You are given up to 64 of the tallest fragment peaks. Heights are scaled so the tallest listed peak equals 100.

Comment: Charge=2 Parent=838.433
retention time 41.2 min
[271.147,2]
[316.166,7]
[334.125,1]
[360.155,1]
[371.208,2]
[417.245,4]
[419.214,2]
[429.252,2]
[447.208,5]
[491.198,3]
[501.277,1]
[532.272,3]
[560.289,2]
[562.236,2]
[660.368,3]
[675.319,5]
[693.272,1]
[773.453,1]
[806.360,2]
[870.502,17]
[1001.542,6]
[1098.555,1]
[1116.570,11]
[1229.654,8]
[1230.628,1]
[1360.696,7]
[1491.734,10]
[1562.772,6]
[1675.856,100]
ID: IAMMLDMPLKDIER
Estimated confidence: 0.99
Runners-up: n/a
PTMs: none; Formula: C72H126N18O21S3; Calculated mass: 1674.8507 Da; Explained intensity: 96%; Backbone bonds with an ion: 11 of 13; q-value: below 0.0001; Observed mass: 1674.851 Da
Ions assigned:
- b3+, 316.166
- internal AMM, 334.125
- internal MLD, 360.155
- y3+, 417.245
- a4+, 419.214
- b4+, 447.208
- internal MMLD, 491.198
- y8++, 501.277
- y4+, 532.272
- b5+, 560.289
- y5+, 660.368
- b6+, 675.319
- y6+, 773.453
- b7+, 806.360
- y7+, 870.502
- y8+, 1001.542
- y9-H2O+, 1098.555
- y9+, 1116.570
- y10+, 1229.654
- y11+, 1360.696
- y12+, 1491.734
- y13+, 1562.772
- parent+, 1675.856

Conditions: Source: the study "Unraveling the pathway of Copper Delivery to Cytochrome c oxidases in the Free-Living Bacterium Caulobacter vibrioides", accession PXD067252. The biological material was derived from Caulobacter vibrioides NA1000. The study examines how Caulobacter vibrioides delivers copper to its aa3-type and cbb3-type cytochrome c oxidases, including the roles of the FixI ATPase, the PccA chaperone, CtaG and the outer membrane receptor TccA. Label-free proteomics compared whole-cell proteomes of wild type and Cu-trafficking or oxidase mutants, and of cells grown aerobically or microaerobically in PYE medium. Peptides were generated by digestion with trypsin. Spectra were acquired on timsTOF Pro.